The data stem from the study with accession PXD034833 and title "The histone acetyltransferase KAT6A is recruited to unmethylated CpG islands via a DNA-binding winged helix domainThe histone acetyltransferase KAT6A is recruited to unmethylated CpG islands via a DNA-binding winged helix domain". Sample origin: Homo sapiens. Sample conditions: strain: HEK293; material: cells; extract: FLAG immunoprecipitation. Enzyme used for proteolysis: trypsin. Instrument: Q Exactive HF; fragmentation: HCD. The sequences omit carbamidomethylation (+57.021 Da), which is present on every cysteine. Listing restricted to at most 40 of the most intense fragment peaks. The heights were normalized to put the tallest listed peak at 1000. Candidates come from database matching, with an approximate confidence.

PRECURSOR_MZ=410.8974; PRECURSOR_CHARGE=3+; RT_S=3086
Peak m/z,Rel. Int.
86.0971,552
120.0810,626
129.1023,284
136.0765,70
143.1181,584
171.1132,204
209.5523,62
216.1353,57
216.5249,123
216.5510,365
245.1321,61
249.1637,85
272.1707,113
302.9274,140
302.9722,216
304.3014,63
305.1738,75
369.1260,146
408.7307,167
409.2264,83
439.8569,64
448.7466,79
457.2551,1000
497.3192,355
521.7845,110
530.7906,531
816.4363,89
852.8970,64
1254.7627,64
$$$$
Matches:
- AVFPSMIGRPR (prob. 90%)
Mass error: +0.1 ppm
Matched intensity: 64%
Bonds covered: 4 of 10
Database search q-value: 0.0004
Observed mass: 1229.670 Da
Peak assignments:
86.0971 imm(L/I)
120.0810 imm(F)
143.1181 a2
171.1132 b2
245.1321 int(MI)
272.1707 y2
305.1738 y8³⁺
408.7307 y7²⁺
448.7466 y8-NH3²⁺
457.2551 y8²⁺
521.7845 y9-H2O²⁺
530.7906 y9²⁺